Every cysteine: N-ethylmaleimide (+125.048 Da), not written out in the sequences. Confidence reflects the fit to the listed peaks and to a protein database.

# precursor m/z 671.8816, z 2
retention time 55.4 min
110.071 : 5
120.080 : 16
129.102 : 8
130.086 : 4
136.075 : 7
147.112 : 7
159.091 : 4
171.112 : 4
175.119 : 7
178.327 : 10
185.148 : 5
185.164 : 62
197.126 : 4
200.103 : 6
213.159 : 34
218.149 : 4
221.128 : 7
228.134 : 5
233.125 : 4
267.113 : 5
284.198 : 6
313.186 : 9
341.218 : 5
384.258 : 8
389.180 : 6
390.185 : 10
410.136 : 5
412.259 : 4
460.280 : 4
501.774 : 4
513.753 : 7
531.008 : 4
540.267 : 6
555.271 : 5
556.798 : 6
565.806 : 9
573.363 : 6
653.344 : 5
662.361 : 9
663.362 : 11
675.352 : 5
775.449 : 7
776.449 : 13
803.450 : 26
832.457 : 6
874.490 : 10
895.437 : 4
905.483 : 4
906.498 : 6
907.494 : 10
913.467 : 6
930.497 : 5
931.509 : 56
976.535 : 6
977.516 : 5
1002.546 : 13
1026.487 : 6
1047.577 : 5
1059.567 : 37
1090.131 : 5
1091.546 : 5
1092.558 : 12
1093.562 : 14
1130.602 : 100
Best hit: LVAGAGATELELAK [99%]
Elemental formula: C59H103N15O20
Bonds covered: 10 of 13
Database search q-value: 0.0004
Neutral mass: 1341.749 Da
Residues the ladder does not order: L1-V2, T8-E9, E11-L12
Fragment matches: y1-H2O = 129.10, y1-NH3 = 130.09, y1 = 147.11, internal VA = 171.11, a2 = 185.16, internal AGA = 200.10, b2 = 213.16, y2 = 218.15, internal VAG = 228.13, b3 = 284.20, b4 = 341.22, a5 = 384.26, b5 = 412.26, y4 = 460.28, y10 2+ = 501.77, y12-H2O 2+ = 556.80, y12 2+ = 565.81, y5 = 573.36, prec-NH3 2+ = 663.36, y7 = 803.45, y8 = 874.49, y9 = 931.51, y10 = 1002.55, y11 = 1059.57, y12 = 1130.60

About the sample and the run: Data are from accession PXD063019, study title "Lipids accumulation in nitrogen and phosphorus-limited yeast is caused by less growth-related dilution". Species in the dataset: Yarrowia lipolytica and Rhodotorula toruloides. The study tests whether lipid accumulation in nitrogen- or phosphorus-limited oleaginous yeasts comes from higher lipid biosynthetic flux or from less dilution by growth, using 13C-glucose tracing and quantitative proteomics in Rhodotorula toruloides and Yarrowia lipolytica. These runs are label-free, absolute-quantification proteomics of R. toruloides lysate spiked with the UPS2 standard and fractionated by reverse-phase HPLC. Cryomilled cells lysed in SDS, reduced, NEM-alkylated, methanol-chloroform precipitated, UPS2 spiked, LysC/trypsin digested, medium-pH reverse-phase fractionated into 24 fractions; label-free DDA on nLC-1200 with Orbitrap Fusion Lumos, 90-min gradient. Sample details: strain: IFO0880; material: cells; method: label-free data-dependent acquisition, Orbitrap Fusion Lumos. Digestion protease: trypsin. Precursors were fragmented using HCD.